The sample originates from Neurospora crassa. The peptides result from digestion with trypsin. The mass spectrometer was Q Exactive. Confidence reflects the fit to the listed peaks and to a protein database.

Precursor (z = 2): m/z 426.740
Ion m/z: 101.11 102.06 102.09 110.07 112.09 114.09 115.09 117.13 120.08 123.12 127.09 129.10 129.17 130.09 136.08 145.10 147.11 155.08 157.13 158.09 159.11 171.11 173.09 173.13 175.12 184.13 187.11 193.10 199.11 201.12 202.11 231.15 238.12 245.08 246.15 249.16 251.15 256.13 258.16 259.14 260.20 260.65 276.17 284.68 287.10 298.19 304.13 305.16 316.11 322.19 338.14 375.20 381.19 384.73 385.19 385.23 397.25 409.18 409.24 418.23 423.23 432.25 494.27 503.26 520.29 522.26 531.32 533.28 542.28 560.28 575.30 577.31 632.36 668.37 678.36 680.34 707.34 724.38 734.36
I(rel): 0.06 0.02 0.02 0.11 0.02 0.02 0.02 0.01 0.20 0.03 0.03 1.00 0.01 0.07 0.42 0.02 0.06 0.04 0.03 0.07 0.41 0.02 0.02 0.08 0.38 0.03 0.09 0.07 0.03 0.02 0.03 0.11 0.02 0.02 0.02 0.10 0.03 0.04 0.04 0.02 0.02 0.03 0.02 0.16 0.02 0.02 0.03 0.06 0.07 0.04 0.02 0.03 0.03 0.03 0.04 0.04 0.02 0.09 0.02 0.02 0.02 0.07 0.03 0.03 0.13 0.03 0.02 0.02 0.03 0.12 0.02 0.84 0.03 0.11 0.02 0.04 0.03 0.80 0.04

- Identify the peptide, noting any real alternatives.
  KFGPTFR, probability 0.99

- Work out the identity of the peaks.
  101.11 a1; 112.09 R-NH3 immonium; 120.08 F immonium; 127.09 internal GP-CO; 155.08 internal GP; 158.09 y1-NH3; 171.11 internal PT-CO; 175.12 y1; 199.11 internal PT; 238.12 internal GPT-H2O; 256.13 internal GPT; 258.16 b2-H2O; 259.14 b2-NH3; 260.65 y4++; 276.17 b2; 305.16 y2-NH3; 322.19 y2; 418.23 p-NH3++; 423.23 y3; 503.26 y4-NH3; 520.29 y4; 560.28 y5-NH3; 577.31 y5; 678.36 b6; 707.34 y6-NH3; 724.38 y6

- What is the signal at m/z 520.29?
  The signal at m/z 520.29 corresponds to y4, namely the last 4 residues (PTFR), charge 1+.

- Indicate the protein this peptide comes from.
  glycine--tRNA ligase (NCU00405, Q7RYQ5), residues 496 to 502.

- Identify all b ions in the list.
  b2 and b6.